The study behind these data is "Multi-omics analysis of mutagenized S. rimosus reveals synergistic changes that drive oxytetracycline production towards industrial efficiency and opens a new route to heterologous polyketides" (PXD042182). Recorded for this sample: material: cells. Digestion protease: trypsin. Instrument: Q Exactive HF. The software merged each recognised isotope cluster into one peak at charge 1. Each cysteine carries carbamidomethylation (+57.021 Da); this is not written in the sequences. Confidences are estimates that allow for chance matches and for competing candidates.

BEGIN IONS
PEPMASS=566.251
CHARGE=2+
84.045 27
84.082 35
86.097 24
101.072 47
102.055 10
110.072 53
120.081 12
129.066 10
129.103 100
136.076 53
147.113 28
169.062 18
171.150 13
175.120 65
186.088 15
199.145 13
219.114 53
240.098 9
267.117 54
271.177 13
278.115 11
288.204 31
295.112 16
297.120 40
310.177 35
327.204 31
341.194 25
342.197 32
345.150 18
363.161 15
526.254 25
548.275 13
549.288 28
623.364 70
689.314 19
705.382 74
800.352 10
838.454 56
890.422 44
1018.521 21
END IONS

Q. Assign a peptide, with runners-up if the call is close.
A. EGQQYSEYK
P(correct): 0.99
Could also be: none close

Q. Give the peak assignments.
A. {"147.113": "y1+", "310.177": "y2+", "526.254": "y4+", "689.314": "y5+", "129.103": "y1-H2O+", "800.352": "y6-NH3+", "169.062": "b2-H2O+", "297.120": "b3-H2O+", "102.055": "a1+", "84.045": "imm E-H2O", "84.082": "imm K-NH3", "101.072": "imm Q", "136.076": "imm Y"}

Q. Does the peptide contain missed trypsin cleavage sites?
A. Zero.

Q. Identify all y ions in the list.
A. y1, y2, y4 and y5.